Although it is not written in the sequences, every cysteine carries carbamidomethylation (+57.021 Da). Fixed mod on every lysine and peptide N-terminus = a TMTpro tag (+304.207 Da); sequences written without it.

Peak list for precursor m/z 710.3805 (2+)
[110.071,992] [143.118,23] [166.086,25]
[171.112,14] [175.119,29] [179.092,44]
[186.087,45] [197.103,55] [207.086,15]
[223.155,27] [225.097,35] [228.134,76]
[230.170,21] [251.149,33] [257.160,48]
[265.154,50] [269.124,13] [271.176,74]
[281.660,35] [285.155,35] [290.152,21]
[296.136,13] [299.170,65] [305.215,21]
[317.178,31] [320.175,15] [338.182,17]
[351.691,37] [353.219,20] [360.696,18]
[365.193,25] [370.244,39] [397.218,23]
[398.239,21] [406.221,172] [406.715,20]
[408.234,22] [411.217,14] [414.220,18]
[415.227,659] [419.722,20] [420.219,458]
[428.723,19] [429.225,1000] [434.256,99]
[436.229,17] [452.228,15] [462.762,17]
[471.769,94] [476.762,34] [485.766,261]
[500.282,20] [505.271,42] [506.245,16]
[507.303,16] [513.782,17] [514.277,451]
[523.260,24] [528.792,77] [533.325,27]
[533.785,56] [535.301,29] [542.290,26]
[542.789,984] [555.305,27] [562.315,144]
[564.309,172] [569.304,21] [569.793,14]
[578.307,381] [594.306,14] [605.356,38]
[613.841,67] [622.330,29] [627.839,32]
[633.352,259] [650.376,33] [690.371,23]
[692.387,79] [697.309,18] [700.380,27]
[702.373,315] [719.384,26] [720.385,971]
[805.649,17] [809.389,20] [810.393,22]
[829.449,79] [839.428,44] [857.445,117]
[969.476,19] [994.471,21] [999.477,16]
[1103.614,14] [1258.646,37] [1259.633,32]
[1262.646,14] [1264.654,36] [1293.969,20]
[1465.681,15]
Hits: {"EQASHLGGAVF": "very strong, 99%"}
Elemental formula: C57[13C]7H99N15[15N]2O19 | Backbone bonds with an ion: 10 of 10 | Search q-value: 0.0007 | Protein: Beta-synuclein (SNCB, Q16143) | Protein positions: 61-71 | Neutral mass: 1418.746 Da | Peptide ends: one end was not made by the enzyme | Residues the ladder does not order: none
Matched peaks:
y1 +F 166.086
y2 +V 265.154
y7 700.380
b1 +E 434.256
b2 +Q 562.315
b3 +A 633.352
b4 +S 720.385
b5 +H 857.445
b5^2 429.225
b6^2 +L 485.766
b7^2 +G 514.277
b8^2 +G 542.789
b9^2 +A 578.307
b10^2 +V 627.839
y10-NH3 969.476
b4-H2O 702.373
b5-H2O 839.428
b5-H2O^2 420.219
b6-H2O^2 476.762
b7-H2O^2 505.271
b8-H2O^2 533.785
b9-H2O^2 569.304
b9-NH3^2 569.793
a3 605.356
a4 692.387
a5 829.449
int. LG-CO 143.118
int. LG 171.112
int. GGA 186.087
int. SH-CO 197.103
int. SH-H2O 207.086
int. HL-CO 223.155
int. SH 225.097
int. LGG 228.134
int. HL 251.149
int. GGAV 285.155
int. ASH 296.136
int. LGGA 299.170
int. SHL 338.182
int. HLGG 365.193
imm H 110.071
tag ion 305.215

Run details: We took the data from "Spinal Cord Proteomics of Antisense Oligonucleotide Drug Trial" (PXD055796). Taxonomy: Homo sapiens. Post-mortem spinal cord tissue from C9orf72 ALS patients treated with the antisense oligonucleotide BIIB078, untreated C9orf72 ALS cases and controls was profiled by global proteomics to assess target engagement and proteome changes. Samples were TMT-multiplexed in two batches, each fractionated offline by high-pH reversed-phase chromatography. Sample details: run type: fraction series; material: spinal cord tissue; extract: high-pH reversed-phase peptide fraction; fraction: 62. The digestion used trypsin. The instrument in this experiment was Orbitrap Astral; ions were fragmented by HCD.